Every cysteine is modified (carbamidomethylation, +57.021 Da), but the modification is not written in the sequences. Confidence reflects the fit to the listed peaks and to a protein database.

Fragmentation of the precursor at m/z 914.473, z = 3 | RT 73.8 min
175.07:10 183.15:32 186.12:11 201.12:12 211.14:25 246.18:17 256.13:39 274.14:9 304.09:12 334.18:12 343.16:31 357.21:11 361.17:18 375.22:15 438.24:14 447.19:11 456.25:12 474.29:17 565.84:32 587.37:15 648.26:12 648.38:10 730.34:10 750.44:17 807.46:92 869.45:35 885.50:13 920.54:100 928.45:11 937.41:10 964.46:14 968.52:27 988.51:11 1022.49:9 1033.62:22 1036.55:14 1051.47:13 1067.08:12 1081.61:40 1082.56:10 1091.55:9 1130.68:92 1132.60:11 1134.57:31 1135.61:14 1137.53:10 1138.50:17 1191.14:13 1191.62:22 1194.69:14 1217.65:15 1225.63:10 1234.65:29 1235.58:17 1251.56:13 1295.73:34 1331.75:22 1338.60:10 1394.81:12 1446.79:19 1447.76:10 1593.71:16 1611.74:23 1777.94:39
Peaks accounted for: 175.07 (b2), 183.15 (int(PI-CO)), 186.12 (int(GK)), 201.12 (int(SL)), 211.14 (int(PI)), 246.18 (y2), 256.13 (b3-H2O), 274.14 (b3), 334.18 (int(IGY)), 343.16 (b4-H2O), 357.21 (y3-H2O), 361.17 (b4), 375.22 (y3), 447.19 (int(PAYD)), 456.25 (b5-H2O), 474.29 (y4), 565.84 (y10^2), 587.37 (y5), 750.44 (y6), 807.46 (y7), 920.54 (y8), 964.46 (b9), 1033.62 (y9), 1082.56 (y20-NH3^2), 1130.68 (y10), 1134.57 (b22^2), 1191.14 (y22^2), 1225.63 (y23-H2O^2), 1234.65 (y23^2), 1331.75 (y13), 1446.79 (y14), 1593.71 (b16-H2O), 1611.74 (b16), 1777.94 (y17)
Call: SSVSLSW(+31.99)GKPAYDGGSPIIGYLVEVK
P(correct): 80%
Other contenders: none
Measured neutral mass: 2740.397 Da

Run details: Biological source: Mus musculus. Recorded for this sample: material: tibialis anterior muscle (pooled); extract: diGly (K-ε-GG) ubiquitin remnant peptide enrichment. Digestion of the proteins employed trypsin. Run on Orbitrap Fusion Lumos, fragmented with HCD.